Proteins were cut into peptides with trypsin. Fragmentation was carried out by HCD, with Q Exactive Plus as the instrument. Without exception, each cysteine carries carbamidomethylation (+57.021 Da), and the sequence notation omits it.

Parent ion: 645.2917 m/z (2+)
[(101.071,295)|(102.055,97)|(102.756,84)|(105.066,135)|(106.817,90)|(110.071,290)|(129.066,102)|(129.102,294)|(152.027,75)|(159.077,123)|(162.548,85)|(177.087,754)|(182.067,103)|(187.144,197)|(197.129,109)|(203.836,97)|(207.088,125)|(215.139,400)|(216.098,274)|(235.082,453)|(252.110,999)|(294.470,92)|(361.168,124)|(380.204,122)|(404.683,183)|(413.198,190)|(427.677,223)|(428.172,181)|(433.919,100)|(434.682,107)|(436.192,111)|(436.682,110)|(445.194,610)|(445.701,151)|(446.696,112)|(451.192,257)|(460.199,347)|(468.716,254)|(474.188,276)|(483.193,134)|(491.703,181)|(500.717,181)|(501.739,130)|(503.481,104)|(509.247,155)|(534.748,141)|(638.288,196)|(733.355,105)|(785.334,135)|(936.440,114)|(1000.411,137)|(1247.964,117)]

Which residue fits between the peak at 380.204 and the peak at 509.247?
Between the peaks lies a gap of 129.043, matching glutamate (E), for which the residue mass is 129.043.

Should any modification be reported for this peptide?
Yes. To report: oxidation on M6.

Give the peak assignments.
y2 +TG (177.087); b2 +NH (252.110); b3 +K (380.204); b4 +E (509.247); b5 +E (638.288); b6 +M(+15.99) (785.334); b7++ +S (436.682); b8 +Q (1000.411); b8++ (500.717); y2-H2O (159.077); b2-NH3 (235.082); b7-H2O++ (427.677); b7-NH3++ (428.172); b8-H2O++ (491.703); LT-CO internal (187.144); LT-H2O internal (197.129); LT internal (215.139); SQ internal (216.098); imm Q (101.071); imm E (102.055); imm H (110.071)

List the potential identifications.
NHKEEM(+15.99)SQLTG (0.99)

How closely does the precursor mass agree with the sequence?
The calculated m/z equals 645.2932; accordingly, the error equals -2.3 ppm.

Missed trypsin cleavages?
The peptide has 1, after K3.